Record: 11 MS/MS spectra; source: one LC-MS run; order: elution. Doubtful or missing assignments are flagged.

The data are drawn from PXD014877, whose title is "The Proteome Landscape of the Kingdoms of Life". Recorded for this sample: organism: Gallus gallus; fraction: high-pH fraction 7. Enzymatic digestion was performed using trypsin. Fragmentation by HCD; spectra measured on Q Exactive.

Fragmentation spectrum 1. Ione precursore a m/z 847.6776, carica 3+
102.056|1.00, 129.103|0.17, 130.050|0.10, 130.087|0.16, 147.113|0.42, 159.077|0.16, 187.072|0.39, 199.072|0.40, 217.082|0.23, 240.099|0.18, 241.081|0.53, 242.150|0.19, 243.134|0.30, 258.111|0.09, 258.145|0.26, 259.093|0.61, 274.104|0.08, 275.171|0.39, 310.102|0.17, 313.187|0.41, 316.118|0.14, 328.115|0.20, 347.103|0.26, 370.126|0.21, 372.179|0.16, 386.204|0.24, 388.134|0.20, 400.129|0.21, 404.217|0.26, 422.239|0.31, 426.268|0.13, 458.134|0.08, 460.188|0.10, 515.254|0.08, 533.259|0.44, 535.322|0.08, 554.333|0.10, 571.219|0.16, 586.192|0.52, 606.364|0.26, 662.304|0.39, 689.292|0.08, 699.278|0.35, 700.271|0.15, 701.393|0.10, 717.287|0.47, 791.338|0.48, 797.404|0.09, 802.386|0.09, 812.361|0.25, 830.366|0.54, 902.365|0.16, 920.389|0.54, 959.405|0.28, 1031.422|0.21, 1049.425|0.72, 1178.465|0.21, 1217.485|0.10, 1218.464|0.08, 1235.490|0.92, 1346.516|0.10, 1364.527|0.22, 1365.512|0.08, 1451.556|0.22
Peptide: EQC(cam)EGLLEESEGEEEEEEEQK at M+2, probability 99%
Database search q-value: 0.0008
Taxon: Gallus gallus
Stretches of unproven order: E1-Q2, C3-L6
Fragment ions: y1 147.113 | y2 275.171 | y3 404.217 | y4 533.259 | y5 662.304 | y6 791.338 | y7 920.389 | y8 1049.425 | y9 1178.465 | y10 1235.490 | y11 1364.527 | y12 1451.556 | b2 258.111 | b6 717.287 | b7 830.366 | b8 959.405 | y1-H2O 129.103 | y1-NH3 130.087 | y2-NH3 258.145 | y3-H2O 386.204 | y4-H2O 515.254 | y7-H2O 902.365 | y8-H2O 1031.422 | y10-H2O 1217.485 | y10-NH3 1218.464 | y11-H2O 1346.516 | b2-H2O 240.099 | b2-NH3 241.081 | b3-H2O 400.129 | b5-H2O 586.192 | b6-H2O 699.278 | b6-NH3 700.271 | b7-H2O 812.361 | a1 102.056 | a6 689.292 | internal EG-CO 159.077 | internal EG 187.072 | internal ES-H2O 199.072 | internal ES 217.082 | internal LE 243.134 | internal EE 259.093 | internal SEG 274.104 | internal C(cam)EG 347.103 | internal EEE-H2O 370.126 | internal LEE 372.179 | internal EEE 388.134 | internal C(cam)EGL 460.188

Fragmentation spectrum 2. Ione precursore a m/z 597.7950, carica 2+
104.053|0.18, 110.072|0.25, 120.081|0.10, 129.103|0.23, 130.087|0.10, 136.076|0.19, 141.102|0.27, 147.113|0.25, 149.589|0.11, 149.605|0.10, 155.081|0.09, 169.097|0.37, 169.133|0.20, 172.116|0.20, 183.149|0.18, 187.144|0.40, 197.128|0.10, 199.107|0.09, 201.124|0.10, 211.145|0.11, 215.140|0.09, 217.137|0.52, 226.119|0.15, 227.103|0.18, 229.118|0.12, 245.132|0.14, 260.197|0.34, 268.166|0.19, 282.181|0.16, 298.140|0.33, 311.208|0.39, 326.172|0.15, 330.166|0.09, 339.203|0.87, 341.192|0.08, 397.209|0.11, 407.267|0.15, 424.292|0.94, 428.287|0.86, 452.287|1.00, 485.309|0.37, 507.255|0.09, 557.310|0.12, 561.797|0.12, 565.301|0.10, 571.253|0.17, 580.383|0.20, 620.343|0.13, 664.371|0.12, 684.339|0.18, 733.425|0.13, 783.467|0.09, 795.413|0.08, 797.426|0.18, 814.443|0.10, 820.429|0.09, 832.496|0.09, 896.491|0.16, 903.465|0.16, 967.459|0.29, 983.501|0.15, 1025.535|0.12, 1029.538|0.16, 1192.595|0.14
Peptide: AGVGDMVM(ox)ATVK, probability 85%
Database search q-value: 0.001
Stretches of unproven order: A1-V3, G4-D5, M8-V11
Fragment ions: y1 147.113 | y5 565.301 | y6 664.371 | y7 795.413 | y9 967.459 | y1-H2O 129.103 | y1-NH3 130.087 | y9-CH4SO 903.465 | imm(M) 104.053

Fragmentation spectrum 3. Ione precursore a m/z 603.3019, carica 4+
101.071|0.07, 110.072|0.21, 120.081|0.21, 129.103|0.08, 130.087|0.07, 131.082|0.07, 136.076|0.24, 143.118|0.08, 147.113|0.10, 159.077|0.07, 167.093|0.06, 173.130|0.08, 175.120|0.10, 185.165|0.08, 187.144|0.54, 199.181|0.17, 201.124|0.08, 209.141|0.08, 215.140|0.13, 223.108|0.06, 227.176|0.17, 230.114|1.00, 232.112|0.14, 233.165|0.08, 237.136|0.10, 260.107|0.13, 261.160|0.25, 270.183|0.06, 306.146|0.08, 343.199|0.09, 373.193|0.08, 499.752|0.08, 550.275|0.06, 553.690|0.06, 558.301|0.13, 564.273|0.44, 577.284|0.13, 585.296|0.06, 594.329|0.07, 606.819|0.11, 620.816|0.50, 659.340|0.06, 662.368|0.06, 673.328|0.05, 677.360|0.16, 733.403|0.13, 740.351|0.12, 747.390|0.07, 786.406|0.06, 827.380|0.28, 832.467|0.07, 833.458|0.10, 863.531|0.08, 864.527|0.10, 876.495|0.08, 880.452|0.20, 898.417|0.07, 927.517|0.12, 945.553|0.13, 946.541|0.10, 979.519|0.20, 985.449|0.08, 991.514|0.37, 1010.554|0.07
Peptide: HVVWHPNQELLASASYDDTVK at M+1, probability 99%
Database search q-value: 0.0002
Taxon: Gallus gallus
Stretches of unproven order: H1-V2, V3-H5, P6-Q8, D17-V20
Fragment ions: y1 147.113 | y5 577.284 | y6 740.351 | y7 827.380 | y8 898.417 | y9 985.449 | b2 237.136 | b5 659.340 | b8^2+ 499.752 | b9^2+ 564.273 | b10^2+ 620.816 | b11^2+ 677.360 | y1-H2O 129.103 | y1-NH3 130.087 | b13-H2O^2+ 747.390 | a2 209.141 | internal ASA 230.114 | internal LASA 343.199 | imm(Q) 101.071 | imm(H) 110.072 | imm(Y) 136.076

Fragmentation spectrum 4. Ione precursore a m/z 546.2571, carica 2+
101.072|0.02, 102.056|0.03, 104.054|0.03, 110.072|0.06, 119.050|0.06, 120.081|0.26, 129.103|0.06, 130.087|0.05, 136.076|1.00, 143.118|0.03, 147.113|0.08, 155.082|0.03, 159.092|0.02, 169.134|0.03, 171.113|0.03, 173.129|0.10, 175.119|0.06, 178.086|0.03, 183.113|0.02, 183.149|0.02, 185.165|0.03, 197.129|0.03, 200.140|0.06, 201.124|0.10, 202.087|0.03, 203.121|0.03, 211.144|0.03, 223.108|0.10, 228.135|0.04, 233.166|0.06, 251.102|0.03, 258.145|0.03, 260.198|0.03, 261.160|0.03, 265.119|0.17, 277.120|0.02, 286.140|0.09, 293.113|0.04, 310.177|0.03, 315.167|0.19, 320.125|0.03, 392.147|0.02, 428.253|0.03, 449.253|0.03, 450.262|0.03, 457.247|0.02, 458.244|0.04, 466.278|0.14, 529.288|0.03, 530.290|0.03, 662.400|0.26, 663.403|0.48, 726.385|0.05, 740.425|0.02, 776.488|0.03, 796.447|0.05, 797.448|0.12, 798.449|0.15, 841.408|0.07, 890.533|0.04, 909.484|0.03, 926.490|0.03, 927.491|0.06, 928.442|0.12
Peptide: YSDFEW(kyn)LK, probability 70%
Fragment ions: y1 147.113 | y2 260.198 | y5 726.385 | y6 841.408 | y7 928.442 | b2 251.102 | y1-H2O 129.103 | y1-NH3 130.087 | a2 223.108 | internal DFE 392.147 | imm(E) 102.056 | imm(F) 120.081 | imm(Y) 136.076 | imm(W) 159.092

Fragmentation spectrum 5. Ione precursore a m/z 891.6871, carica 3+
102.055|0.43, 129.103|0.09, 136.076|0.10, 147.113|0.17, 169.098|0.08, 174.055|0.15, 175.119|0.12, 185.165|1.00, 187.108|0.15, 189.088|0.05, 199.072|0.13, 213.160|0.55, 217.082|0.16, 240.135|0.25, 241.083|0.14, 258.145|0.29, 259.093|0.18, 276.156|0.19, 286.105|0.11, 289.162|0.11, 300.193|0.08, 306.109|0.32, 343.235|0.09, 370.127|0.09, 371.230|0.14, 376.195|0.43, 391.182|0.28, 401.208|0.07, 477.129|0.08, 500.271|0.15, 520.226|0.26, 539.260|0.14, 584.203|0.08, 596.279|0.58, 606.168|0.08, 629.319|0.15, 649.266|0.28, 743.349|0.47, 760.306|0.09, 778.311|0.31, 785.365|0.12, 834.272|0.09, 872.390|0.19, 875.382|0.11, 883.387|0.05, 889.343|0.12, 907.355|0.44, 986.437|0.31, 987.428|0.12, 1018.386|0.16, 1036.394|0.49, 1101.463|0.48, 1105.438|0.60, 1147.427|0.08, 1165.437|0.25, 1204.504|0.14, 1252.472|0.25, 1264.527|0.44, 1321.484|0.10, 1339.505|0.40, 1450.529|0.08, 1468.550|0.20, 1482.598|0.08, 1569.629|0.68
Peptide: VSALEEDMDDVESSEEEEEEDEK at M+1, probability 99%
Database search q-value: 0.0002
Stretches of unproven order: V1-S2, D7-M8
Fragment ions: y1 147.113 | y2 276.156 | y3 391.182 | y4 520.226 | y5 649.266 | y6 778.311 | y7 907.355 | y8 1036.394 | y9 1165.437 | y10 1252.472 | y11 1339.505 | y12 1468.550 | b2 187.108 | b3 258.145 | b4 371.230 | b5 500.271 | b6 629.319 | b8 875.382 | b10 1105.438 | b11 1204.504 | y1-H2O 129.103 | y6-H2O 760.306 | y7-H2O 889.343 | y8-H2O 1018.386 | y9-H2O 1147.427 | y11-H2O 1321.484 | y12-H2O 1450.529 | b2-H2O 169.098 | b3-H2O 240.135 | a4 343.235 | internal ES-CO 189.088 | internal ES-H2O 199.072 | internal ES 217.082 | internal EE-H2O 241.083 | internal EE 259.093 | internal DMDD 477.129 | imm(E) 102.055

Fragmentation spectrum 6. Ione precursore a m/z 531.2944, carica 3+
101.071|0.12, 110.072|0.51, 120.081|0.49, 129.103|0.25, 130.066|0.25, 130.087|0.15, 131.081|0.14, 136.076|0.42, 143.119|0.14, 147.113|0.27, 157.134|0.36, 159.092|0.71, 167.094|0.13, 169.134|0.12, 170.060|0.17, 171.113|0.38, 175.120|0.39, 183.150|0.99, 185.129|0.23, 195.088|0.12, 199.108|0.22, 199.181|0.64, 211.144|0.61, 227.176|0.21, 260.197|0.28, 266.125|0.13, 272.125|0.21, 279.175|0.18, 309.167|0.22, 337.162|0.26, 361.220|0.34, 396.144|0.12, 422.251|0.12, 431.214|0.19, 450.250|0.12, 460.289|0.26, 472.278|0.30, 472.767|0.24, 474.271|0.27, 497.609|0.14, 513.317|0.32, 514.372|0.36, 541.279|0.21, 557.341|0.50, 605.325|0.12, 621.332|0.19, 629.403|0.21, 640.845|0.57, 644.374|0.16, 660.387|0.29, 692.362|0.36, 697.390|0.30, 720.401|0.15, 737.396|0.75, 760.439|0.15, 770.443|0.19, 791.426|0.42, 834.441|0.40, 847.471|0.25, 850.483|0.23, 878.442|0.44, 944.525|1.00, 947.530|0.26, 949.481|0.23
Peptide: TPIAAGHPSMN(deam)LLLR, probability 99%
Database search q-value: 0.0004
Stretches of unproven order: A5-H7
Fragment ions: y1 175.120 | y4 514.372 | y5 629.403 | y6 760.439 | y7 847.471 | y8 944.525 | y8^2+ 472.767 | y11^2+ 605.325 | y12^2+ 640.845 | y13^2+ 697.390 | y14^3+ 497.609 | b2 199.108 | y14-NH3^2+ 737.396 | a2 171.113 | internal AGH 266.125 | internal AAGH 337.162 | imm(H) 110.072

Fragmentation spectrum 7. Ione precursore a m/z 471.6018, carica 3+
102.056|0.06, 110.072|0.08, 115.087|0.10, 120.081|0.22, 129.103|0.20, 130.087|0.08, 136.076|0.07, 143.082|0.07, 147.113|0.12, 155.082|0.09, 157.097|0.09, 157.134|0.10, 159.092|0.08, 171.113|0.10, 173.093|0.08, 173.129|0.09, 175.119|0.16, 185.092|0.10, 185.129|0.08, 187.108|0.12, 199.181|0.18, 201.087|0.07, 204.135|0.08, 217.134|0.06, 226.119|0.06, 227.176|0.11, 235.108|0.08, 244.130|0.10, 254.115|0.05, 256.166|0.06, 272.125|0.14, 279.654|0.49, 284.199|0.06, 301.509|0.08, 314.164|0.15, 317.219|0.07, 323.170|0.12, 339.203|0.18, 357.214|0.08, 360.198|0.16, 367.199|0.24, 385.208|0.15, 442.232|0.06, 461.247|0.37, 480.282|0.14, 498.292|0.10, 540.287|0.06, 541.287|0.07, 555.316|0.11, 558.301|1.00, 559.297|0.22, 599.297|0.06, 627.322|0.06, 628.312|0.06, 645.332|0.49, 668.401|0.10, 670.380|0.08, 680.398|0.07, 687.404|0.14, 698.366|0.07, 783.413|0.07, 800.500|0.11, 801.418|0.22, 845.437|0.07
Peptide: EAALILGVSPTANR at M+1, probability 99%
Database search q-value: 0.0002
Taxon: Gallus gallus
Stretches of unproven order: E1-A2, A12-N13
Fragment ions: y1 175.119 | y3 360.198 | y4 461.247 | y5 558.301 | y5^2+ 279.654 | y6 645.332 | y6^2+ 323.170 | y8 801.418 | b2 201.087 | b3 272.125 | b4 385.208 | b5 498.292 | b7 668.401 | y5-H2O 540.287 | y6-H2O 627.322 | y6-NH3 628.312 | y6-H2O^2+ 314.164 | y8-H2O 783.413 | b3-H2O 254.115 | b4-H2O 367.199 | b5-H2O 480.282 | a1 102.056 | a2 173.093 | a3 244.130 | a4 357.214 | internal AA-CO 115.087 | internal GV-CO 129.103 | internal AA 143.082 | internal GV 157.097 | internal AL-CO 157.134 | internal LG 171.113 | internal SP 185.092 | internal AL 185.129 | internal VS 187.108 | internal LI-CO 199.181 | internal LI 227.176 | internal AAL 256.166 | internal ILG 284.199 | y5-H2O iso1 541.287

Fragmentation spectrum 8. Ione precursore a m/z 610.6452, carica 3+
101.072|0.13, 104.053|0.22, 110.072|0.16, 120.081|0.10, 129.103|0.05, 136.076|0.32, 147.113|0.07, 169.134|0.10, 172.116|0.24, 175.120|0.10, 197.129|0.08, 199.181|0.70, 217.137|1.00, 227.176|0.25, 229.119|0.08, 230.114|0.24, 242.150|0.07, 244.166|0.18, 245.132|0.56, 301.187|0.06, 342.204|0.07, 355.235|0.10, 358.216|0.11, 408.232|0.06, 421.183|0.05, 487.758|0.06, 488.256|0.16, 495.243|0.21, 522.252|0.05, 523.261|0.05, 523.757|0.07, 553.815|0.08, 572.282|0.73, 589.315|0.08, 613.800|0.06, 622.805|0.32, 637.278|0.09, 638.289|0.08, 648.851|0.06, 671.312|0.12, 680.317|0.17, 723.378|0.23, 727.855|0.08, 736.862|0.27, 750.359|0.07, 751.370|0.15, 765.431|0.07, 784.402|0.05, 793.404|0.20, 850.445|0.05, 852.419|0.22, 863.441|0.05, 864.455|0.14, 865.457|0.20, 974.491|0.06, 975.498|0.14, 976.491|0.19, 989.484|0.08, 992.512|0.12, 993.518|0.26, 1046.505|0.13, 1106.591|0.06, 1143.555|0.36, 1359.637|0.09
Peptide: MLIIDTPGHESFSNLR, probability 99%
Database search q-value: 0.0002
Stretches of unproven order: M1-L2, S11-L15
Fragment ions: y1 175.120 | y6 723.378 | y7 852.419 | y8 989.484 | y8^2+ 495.243 | y9 1046.505 | y9^2+ 523.757 | y10 1143.555 | y10^2+ 572.282 | y11^2+ 622.805 | y12 1359.637 | y12^2+ 680.317 | y13^2+ 736.862 | y14^2+ 793.404 | b2 245.132 | b3 358.216 | y11-H2O^2+ 613.800 | y12-H2O^2+ 671.312 | y13-H2O^2+ 727.855 | y14-H2O^2+ 784.402 | a2 217.137 | internal LI-CO 199.181 | internal LI 227.176 | internal ID 229.119 | internal IID 342.204 | internal PGHE 421.183 | imm(M) 104.053 | imm(H) 110.072 | imm(F) 120.081

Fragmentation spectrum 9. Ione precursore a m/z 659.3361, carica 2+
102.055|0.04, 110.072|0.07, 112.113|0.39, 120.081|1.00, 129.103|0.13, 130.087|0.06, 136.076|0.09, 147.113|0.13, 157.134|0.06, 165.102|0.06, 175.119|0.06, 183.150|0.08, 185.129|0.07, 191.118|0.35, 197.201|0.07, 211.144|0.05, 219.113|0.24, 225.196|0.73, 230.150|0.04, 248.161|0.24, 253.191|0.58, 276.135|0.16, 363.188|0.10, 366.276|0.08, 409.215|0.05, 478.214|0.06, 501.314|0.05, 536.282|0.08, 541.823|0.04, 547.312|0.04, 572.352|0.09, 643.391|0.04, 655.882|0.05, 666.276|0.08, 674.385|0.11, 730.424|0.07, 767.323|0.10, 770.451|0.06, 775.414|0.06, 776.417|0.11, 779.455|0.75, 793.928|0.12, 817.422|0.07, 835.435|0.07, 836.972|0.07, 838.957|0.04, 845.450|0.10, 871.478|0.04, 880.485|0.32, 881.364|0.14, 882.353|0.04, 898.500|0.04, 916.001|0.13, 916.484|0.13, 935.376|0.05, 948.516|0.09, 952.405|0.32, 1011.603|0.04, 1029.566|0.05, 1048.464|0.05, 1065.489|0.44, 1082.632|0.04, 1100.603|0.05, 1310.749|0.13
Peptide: (+26)-ILIANTGMDTDK, probability 75%
Fragment ions: y1 147.113 | y3 363.188 | y4 478.214 | y6 666.276 | y7 767.323 | y8 881.364 | y9 952.405 | y10 1065.489 | b2 253.191 | b3 366.276 | y1-H2O 129.103 | y1-NH3 130.087 | y9-NH3 935.376 | y10-NH3 1048.464 | a1 112.113 | a2 225.196

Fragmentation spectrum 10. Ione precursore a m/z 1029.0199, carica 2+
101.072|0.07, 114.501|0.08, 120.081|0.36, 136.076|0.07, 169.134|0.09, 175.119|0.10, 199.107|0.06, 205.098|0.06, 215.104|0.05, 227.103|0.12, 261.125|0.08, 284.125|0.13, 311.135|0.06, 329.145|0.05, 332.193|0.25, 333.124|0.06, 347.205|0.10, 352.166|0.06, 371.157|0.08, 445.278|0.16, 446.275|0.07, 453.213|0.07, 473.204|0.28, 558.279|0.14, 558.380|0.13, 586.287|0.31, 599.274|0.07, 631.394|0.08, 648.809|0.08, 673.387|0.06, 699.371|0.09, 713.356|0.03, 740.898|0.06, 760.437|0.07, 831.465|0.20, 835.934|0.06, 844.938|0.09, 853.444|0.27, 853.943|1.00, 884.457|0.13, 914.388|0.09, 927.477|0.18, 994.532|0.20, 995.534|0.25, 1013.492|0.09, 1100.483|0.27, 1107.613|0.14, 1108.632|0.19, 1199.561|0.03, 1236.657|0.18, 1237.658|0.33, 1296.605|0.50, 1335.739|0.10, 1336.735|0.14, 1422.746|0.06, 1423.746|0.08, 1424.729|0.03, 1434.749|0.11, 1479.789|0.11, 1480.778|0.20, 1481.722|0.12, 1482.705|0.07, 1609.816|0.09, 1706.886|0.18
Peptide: FGFPEGSVELYAEK(cam)VATR, probability 90%
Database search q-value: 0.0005
Stretches of unproven order: F1-G2, P4-E5, A16-T17
Fragment ions: y1 175.119 | y3 347.205 | y4 446.275 | y5 631.394 | y6 760.437 | y7 831.465 | y8 994.532 | y9 1107.613 | y10 1236.657 | y11 1335.739 | y12 1422.746 | y13 1479.789 | y15^2+ 853.444 | b2 205.098 | b3 352.166 | y15-NH3^2+ 844.938 | internal PEG 284.125 | internal PEGS 371.157 | imm(F) 120.081 | imm(Y) 136.076 | y8 iso1 995.534 | y11 iso1 1336.735 | y12 iso1 1423.746

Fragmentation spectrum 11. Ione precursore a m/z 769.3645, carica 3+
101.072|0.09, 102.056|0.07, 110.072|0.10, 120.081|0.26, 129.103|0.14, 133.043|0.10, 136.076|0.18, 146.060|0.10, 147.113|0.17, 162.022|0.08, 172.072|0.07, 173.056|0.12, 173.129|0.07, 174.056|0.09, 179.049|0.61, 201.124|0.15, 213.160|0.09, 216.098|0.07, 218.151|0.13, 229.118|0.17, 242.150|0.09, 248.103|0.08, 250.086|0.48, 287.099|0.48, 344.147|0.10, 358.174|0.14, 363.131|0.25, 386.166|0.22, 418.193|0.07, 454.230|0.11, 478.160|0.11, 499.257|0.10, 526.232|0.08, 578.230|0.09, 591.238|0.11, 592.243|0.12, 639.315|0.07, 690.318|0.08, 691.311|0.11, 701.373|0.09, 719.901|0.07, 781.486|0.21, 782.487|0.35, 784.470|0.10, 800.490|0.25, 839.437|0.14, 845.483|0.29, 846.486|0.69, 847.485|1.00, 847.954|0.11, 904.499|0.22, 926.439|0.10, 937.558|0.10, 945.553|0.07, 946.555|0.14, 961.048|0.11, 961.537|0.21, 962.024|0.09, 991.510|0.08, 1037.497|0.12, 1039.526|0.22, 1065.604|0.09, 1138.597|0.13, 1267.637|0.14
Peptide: FEALAAHDALVELSGAM(ox)NTVAC(cam), probability 90%
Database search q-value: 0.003
Taxon: Gallus gallus
Stretches of unproven order: F1-A9, L13-V20
Fragment ions: y1 179.049 | y2 250.086 | b9 926.439 | b10 1039.526 | b11 1138.597 | b12 1267.637 | imm(E) 102.056 | imm(H) 110.072 | imm(F) 120.081 | imm(C(cam)) 133.043